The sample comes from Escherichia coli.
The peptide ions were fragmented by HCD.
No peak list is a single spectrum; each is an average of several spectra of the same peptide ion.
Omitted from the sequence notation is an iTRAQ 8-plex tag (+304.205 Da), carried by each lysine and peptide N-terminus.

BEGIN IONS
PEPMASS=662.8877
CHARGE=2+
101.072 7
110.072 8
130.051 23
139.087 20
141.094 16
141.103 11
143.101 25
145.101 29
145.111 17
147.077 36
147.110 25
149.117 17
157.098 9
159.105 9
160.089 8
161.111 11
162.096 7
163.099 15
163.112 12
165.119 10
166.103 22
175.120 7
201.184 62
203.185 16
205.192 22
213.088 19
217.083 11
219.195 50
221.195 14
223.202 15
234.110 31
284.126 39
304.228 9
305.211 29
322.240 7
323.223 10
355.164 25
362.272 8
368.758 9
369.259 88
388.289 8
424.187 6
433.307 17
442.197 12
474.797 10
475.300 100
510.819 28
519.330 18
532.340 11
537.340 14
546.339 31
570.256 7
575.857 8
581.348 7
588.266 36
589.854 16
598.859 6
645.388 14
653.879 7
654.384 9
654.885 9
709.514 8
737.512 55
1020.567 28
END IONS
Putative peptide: KPDAASQ [confident]
Modified residues: only the fixed ones | Theoretical neutral mass: 1323.7608 Da | Share of listed intensity explained: 35% | Backbone bonds with an ion: 4 of 6 | Protein's organism: Escherichia coli | Residues the ladder does not order: P2-A4
Marked peaks: 101.072: immonium Q, 130.051: y1-NH3, 147.077: y1, 217.083: y2-NH3, 234.110: y2, 284.126: int. PDA, 305.211: cleaved tag, 355.164: int. PDAA, 442.197: int. PDAAS, 510.819: b4++, 537.340: b5-H2O++, 546.339: b5++, 570.256: y6-H2O, 581.348: b6-NH3++, 588.266: y6, 589.854: b6++, 653.879: precursor-H2O++, 654.384: precursor-NH3++, 654.885: precursor-NH3++ iso1, 709.514: a1, 737.512: b1